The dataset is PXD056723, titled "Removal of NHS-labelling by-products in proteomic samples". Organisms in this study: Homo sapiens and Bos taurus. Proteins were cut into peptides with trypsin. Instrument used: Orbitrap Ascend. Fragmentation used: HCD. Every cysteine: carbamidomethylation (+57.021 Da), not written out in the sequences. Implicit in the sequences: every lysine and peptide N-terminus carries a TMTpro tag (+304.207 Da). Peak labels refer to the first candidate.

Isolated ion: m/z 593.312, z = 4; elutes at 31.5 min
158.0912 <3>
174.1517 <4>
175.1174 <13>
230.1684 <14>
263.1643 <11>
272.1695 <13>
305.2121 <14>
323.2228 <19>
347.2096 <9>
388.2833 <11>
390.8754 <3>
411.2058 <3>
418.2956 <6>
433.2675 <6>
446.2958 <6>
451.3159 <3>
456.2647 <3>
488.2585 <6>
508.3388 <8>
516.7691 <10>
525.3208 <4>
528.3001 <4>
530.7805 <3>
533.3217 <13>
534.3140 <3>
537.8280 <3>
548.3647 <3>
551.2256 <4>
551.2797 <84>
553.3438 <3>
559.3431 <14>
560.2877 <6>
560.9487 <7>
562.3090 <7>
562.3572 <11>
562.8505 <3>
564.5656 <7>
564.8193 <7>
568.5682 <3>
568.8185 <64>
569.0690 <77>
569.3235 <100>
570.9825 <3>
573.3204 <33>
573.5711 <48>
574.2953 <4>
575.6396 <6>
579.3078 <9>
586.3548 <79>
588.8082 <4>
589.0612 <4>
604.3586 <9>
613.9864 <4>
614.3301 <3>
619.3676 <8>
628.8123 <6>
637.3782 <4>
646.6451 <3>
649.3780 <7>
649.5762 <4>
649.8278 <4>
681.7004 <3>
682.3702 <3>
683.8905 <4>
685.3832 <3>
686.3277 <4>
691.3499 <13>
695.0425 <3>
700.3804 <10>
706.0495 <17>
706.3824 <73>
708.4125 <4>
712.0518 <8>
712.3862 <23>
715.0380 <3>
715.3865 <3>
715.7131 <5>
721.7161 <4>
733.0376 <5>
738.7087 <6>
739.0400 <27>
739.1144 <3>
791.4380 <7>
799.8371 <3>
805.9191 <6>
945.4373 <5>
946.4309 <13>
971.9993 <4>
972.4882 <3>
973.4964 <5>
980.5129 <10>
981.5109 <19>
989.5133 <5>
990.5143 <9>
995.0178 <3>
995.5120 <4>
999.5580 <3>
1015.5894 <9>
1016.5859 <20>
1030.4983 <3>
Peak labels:
451.3159,y1 +K
508.3388,y2 +G
637.3782,y3 +E
708.4125,y4 +A
537.8280,y7^2 +PLR
586.3548,y8^2 +P
433.2675,b1 +Q
562.3090,b2 +E
691.3499,b3 +E
488.2585,b5^2 +QR
516.7691,b6^2 +G
619.3676,y3-H2O
649.3780,y10-H3PO4^2
551.2797,b7-H3PO4^2
534.3140,a2
568.8185,p-H3PO4^4
588.8082,p-H2O^4
305.2121,tag ion
569.0690,p-H3PO4^4 isotope
569.3235,p-H3PO4^4 2nd isotope
589.0612,p-H2O^4 isotope
Candidate: QEEQRGS[Phospho]PPLRAEGK, probability 0.99
Elemental formula: C85[13C]14H167N26[15N]4O34P
Monoisotopic mass: 2369.2350 Da
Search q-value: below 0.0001
Source protein: Ganglioside-induced differentiation-associated protein 1 (GDAP1, Q8TB36)
Residues: 5-19
Neutral mass: 2369.219 Da